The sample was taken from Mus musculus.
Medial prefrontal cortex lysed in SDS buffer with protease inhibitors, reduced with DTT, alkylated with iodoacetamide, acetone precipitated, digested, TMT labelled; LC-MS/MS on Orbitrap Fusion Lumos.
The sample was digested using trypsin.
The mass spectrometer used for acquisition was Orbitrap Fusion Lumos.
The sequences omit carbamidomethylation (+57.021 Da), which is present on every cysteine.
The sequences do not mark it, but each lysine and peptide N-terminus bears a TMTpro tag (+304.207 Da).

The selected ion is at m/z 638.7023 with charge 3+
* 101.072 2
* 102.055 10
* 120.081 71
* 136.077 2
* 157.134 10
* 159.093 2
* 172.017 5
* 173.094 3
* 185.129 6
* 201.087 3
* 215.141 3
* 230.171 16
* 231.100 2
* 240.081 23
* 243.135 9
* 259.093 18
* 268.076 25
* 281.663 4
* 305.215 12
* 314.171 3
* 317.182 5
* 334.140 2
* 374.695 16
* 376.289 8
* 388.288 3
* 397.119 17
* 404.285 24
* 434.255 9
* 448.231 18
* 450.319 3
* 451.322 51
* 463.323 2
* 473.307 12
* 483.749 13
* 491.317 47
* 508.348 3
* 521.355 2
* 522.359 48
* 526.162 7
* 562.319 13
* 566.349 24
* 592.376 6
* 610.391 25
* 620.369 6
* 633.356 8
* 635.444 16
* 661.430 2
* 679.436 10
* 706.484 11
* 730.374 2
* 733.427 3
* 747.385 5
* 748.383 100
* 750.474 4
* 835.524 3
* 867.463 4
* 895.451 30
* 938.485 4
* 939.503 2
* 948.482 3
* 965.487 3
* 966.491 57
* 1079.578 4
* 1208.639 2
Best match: EQADFAIEALAK
Confidence: low
Alternative assignments: EQADFALEALAK (low)
The I/L forms fit the peaks equally well.
Peak annotations (top candidate):
101.072  imm. Q
102.055  imm. E
120.081  imm. F
157.134  internal AI-CO
173.094  internal EA-CO
185.129  internal AI
201.087  internal EA
215.141  internal IE-CO
243.135  internal IE
305.215  whole tag
314.171  internal AIE
334.140  internal ADF
434.255  b1
451.322  y1
522.359  y2
562.319  b2
633.356  b3
635.444  y3
706.484  y4
730.374  b4-H2O
748.383  b4
835.524  y5
867.463  a5
895.451  b5
948.482  b6-H2O
966.491  b6
1079.578  b7